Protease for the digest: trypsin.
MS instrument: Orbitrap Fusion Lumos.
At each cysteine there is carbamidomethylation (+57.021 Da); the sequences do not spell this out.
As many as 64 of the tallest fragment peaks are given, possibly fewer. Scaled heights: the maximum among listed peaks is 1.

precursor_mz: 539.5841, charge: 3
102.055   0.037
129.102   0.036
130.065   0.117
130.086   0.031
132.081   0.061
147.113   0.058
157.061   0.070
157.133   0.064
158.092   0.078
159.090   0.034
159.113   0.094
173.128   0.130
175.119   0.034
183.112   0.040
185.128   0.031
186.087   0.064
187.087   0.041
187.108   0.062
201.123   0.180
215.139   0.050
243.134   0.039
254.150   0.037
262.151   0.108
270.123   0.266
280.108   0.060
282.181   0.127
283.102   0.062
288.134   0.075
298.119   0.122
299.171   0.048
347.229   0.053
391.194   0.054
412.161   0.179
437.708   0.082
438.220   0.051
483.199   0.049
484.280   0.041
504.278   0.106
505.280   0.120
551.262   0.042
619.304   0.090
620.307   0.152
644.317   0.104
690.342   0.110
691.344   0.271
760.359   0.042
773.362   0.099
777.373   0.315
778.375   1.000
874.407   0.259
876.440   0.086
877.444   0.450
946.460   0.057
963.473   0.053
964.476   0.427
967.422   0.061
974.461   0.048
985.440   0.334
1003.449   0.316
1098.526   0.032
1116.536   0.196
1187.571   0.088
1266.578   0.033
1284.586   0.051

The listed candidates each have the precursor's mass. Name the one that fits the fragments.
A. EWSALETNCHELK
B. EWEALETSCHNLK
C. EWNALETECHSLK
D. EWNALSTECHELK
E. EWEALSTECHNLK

Candidate C.

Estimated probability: 99%
Explained peaks:
- y(1), 147.113
- y(3), 347.229
- y(5), 644.317
- y(6), 773.362
- y(7), 874.407
- y(7)(2+), 437.708
- y(8), 1003.449
- y(9), 1116.536
- y(10), 1187.571
- y(1)-H2O, 129.102
- y(1)-NH3, 130.086
- y(8)-H2O, 985.440
- y(9)-H2O, 1098.526
- y(11)-NH3, 1284.586
- b(2)-H2O, 298.119
- b(3)-H2O, 412.161
- b(4)-H2O, 483.199
- a(1), 102.055
- a(2), 288.134
- internal NAL, 299.171
- immonium W, 159.090